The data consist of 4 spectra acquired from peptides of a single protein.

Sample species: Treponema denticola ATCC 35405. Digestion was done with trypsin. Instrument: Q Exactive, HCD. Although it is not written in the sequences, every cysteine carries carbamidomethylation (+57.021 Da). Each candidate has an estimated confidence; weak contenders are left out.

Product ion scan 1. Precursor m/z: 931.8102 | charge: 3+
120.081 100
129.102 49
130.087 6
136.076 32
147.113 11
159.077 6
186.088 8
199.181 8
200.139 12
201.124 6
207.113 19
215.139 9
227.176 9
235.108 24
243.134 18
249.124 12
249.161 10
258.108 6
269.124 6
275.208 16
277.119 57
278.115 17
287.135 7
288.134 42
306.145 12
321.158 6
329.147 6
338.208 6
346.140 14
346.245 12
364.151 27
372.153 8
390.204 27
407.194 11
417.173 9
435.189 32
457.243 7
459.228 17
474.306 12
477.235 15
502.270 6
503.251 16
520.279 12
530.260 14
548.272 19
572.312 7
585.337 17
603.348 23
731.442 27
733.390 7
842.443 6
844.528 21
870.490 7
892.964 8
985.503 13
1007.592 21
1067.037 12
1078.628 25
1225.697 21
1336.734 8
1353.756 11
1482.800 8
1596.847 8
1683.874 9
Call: ASFELLYGGATSNEQFAYLKEQAKK 0.99
Ion assignments:
- y1, 147.113
- y2, 275.208
- y3, 346.245
- y4, 474.306
- y5, 603.348
- y6, 731.442
- y7, 844.528
- y8, 1007.592
- y9, 1078.628
- y10, 1225.697
- y11, 1353.756
- y12, 1482.800
- y13, 1596.847
- y14, 1683.874
- y14(2+), 842.443
- y15(2+), 892.964
- y18(2+), 985.503
- y19(2+), 1067.037
- b2, 159.077
- b3, 306.145
- b4, 435.189
- b5, 548.272
- y1-H2O, 129.102
- y1-NH3, 130.087
- y5-H2O, 585.337
- y11-NH3, 1336.734
- y12-NH3(2+), 733.390
- b3-H2O, 288.134
- b4-H2O, 417.173
- b5-H2O, 530.260
- a4, 407.194
- a5, 520.279
- int. GGA, 186.088
- int. LL-CO, 199.181
- int. AK, 200.139
- int. SF-CO, 207.113
- int. EL-CO, 215.139
- int. LL, 227.176
- int. SF, 235.108
- int. EL, 243.134
- int. FE-CO, 249.124
- int. EQ, 258.108
- int. FE, 277.119
- int. YGG, 278.115
- int. GGAT, 287.135
- int. EQA, 329.147
- int. SFE-H2O, 346.140
- int. SFE, 364.151
- int. NEQ, 372.153
- int. FEL, 390.204
- int. KEQA, 457.243
- int. SFEL, 477.235
- immonium F, 120.081
- immonium Y, 136.076

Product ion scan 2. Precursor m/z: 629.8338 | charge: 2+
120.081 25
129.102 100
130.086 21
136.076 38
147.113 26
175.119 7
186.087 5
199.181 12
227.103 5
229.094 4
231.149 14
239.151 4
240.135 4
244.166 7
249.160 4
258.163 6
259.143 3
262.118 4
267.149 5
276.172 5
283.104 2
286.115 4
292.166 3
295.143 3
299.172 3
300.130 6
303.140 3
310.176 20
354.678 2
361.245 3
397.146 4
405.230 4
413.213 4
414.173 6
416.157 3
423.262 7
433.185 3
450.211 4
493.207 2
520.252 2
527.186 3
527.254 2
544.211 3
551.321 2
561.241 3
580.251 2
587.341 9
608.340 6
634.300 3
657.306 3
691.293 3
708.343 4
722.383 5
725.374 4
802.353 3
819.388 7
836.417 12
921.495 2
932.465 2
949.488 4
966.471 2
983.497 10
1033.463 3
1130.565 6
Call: KFFNNGQLYK 0.99
Ion assignments:
- y1, 147.113
- y2, 310.176
- y3, 423.262
- y4, 551.321
- y5, 608.340
- y6, 722.383
- y8, 983.497
- y9, 1130.565
- b2, 276.172
- b6, 708.343
- b6(2+), 354.678
- b7, 836.417
- b8, 949.488
- y1-H2O, 129.102
- y1-NH3, 130.086
- y2-H2O, 292.166
- y8-NH3, 966.471
- b2-H2O, 258.163
- b2-NH3, 259.143
- b3-H2O, 405.230
- b4-NH3, 520.252
- b5-NH3, 634.300
- b7-NH3, 819.388
- b8-NH3, 932.465
- a8, 921.495
- int. GQ, 186.087
- int. NN, 229.094
- int. FN, 262.118
- int. FF-CO, 267.149
- int. NNG, 286.115
- int. FF, 295.143
- int. GQL, 299.172
- int. NGQ, 300.130
- int. NGQL, 413.213
- int. NNGQ, 414.173
- int. FNNG, 433.185
- immonium F, 120.081
- immonium Y, 136.076

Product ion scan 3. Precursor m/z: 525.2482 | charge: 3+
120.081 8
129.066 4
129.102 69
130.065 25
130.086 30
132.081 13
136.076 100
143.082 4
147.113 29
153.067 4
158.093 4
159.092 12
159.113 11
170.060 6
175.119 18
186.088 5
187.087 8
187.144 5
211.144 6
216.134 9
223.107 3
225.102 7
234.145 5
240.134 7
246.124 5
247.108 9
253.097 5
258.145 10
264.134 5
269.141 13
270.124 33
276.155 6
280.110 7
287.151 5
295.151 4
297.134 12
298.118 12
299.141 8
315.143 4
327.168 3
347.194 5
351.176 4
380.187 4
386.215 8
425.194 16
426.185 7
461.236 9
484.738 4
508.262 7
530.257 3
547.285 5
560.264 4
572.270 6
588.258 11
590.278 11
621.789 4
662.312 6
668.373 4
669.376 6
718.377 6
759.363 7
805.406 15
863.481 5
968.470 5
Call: QWQYYSKENAEK 0.99
Ion assignments:
- y1, 147.113
- y2, 276.155
- y3, 347.194
- y4, 461.236
- y5, 590.278
- y6, 718.377
- y7, 805.406
- y8, 968.470
- y8(2+), 484.738
- b2, 315.143
- y1-H2O, 129.102
- y1-NH3, 130.086
- y2-H2O, 258.145
- y5-H2O, 572.270
- y6-NH3(2+), 351.176
- y10-NH3(2+), 621.789
- b2-H2O, 297.134
- b2-NH3, 298.118
- b3-H2O, 425.194
- b4-H2O, 588.258
- a2, 287.151
- int. NA-CO, 158.093
- int. NA, 186.088
- int. SK, 216.134
- immonium Y, 136.076
- immonium W, 159.092

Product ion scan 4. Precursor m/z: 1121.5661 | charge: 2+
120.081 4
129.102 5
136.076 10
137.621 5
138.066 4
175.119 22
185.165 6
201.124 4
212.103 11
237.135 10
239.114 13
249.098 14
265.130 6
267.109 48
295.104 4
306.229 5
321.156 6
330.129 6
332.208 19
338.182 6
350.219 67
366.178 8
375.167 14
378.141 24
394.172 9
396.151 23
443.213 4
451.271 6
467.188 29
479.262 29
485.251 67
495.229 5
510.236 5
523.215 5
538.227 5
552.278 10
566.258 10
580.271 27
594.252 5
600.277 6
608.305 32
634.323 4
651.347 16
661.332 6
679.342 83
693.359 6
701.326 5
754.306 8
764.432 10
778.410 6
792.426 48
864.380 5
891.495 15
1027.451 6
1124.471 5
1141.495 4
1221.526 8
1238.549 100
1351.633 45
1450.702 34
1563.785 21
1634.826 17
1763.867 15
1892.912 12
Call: LVHEEALVIPNYYTDFYR 0.99
Ion assignments:
- y1, 175.119
- y2, 338.182
- y3, 485.251
- y4, 600.277
- y5, 701.326
- y7, 1027.451
- y8, 1141.495
- y9, 1238.549
- y10, 1351.633
- y11, 1450.702
- y12, 1563.785
- y13, 1634.826
- y14, 1763.867
- y15, 1892.912
- b3, 350.219
- b4, 479.262
- b5, 608.305
- b6, 679.342
- b7, 792.426
- b8, 891.495
- y2-NH3, 321.156
- y8-NH3, 1124.471
- y9-NH3, 1221.526
- b3-H2O, 332.208
- b6-H2O, 661.332
- a2, 185.165
- a6, 651.347
- a7, 764.432
- int. PN, 212.103
- int. VH, 237.135
- int. HE-CO, 239.114
- int. HE-H2O, 249.098
- int. HE, 267.109
- int. EEA, 330.129
- int. VHE, 366.178
- int. PNY, 375.167
- int. HEE-H2O, 378.141
- int. HEE, 396.151
- int. EEAL, 443.213
- int. HEEA, 467.188
- int. PNYY, 538.227
- int. PNYYTD, 754.306
- immonium F, 120.081
- immonium Y, 136.076

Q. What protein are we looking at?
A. Oligopeptide/dipeptide ABC transporter, periplasmic peptide-binding protein, putative (TDE_0985, Q73P15).

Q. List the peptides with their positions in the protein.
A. KFFNNGQLYK (231-240), ASFELLYGGATSNEQFAYLKEQAKK (451-475), QWQYYSKENAEK (513-524), LVHEEALVIPNYYTDFYR (565-582).

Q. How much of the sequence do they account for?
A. 65 out of 645 residues (10%).